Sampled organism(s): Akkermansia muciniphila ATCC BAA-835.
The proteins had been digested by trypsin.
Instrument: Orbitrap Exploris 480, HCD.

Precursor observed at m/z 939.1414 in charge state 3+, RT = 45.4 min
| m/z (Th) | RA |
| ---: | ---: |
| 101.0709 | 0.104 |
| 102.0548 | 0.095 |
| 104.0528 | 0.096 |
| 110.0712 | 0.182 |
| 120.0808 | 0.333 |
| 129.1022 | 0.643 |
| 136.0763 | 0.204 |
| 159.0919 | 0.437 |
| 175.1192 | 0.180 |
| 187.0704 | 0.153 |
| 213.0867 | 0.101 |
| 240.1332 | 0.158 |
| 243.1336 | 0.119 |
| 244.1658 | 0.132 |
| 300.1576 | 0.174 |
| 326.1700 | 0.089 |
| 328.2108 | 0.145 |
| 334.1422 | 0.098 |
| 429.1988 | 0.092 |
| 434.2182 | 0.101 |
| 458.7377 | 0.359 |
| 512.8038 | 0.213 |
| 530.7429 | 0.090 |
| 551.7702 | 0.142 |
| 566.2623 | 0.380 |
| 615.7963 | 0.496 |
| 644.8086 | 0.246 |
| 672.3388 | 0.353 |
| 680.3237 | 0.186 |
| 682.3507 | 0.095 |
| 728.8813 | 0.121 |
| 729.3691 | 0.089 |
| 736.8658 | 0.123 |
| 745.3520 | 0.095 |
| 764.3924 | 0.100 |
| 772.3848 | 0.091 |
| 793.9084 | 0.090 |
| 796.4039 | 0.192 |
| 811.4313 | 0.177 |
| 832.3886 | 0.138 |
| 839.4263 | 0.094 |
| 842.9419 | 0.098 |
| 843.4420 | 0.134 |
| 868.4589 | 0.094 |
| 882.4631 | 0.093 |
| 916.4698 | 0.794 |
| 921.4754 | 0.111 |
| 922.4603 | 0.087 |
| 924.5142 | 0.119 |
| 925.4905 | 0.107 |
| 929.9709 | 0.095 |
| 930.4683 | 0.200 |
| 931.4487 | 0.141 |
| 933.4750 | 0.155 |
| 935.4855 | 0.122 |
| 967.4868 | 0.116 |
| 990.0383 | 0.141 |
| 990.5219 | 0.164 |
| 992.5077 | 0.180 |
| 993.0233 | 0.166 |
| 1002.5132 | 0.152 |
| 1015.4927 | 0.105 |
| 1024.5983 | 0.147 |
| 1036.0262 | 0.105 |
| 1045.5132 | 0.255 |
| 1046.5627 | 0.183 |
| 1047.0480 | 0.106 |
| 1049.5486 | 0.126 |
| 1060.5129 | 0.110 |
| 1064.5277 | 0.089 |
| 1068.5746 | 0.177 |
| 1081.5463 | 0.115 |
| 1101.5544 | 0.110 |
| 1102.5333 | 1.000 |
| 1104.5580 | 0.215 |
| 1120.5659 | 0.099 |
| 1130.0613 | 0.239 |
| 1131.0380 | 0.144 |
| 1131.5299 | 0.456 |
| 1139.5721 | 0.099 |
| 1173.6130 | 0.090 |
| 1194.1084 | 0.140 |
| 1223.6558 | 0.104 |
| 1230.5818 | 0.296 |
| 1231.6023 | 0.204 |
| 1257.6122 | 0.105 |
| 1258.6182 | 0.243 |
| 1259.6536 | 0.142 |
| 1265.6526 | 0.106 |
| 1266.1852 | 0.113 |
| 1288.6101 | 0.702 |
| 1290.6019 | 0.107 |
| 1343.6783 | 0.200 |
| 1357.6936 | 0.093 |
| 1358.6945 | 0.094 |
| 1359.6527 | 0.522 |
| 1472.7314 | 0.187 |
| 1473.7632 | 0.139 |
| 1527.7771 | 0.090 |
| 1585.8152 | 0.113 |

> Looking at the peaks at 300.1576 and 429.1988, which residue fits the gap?
Observed 129.0412, residue mass 129.0426, matched to glutamate (E).

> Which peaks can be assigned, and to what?
175.1192: y1
434.2182: y4
916.4698: y8
458.7377: y8(2+)
1045.5132: y9
1102.5333: y10
551.7702: y10(2+)
1288.6101: y11
644.8086: y11(2+)
1359.6527: y12
680.3237: y12(2+)
1472.7314: y13
736.8658: y13(2+)
1585.8152: y14
842.9419: y15(2+)
992.5077: y18(2+)
1036.0262: y19(2+)
1101.5544: y20(2+)
1130.0613: y21(2+)
1194.1084: y22(2+)
1258.6182: y23(2+)
839.4263: y23(3+)
187.0704: b2
300.1576: b3
429.1988: b4
745.3520: b7
832.3886: b8
530.7429: b10(2+)
1131.5299: b11
566.2623: b11(2+)
1230.5818: b12
615.7963: b12(2+)
1343.6783: b13
672.3388: b13(2+)
728.8813: b14(2+)
1527.7771: b15
764.3924: b15(2+)
935.4855: y17-NH3(2+)
933.4750: prec-NH3(3+)
243.1336: internal EL
101.0709: immonium Q
102.0548: immonium E
104.0528: immonium M
159.0919: immonium W
843.4420: y15(2+) iso1

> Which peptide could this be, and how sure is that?
GELEKGMSPMAVLLAWGEPEQKMAGR
P(correct): 99%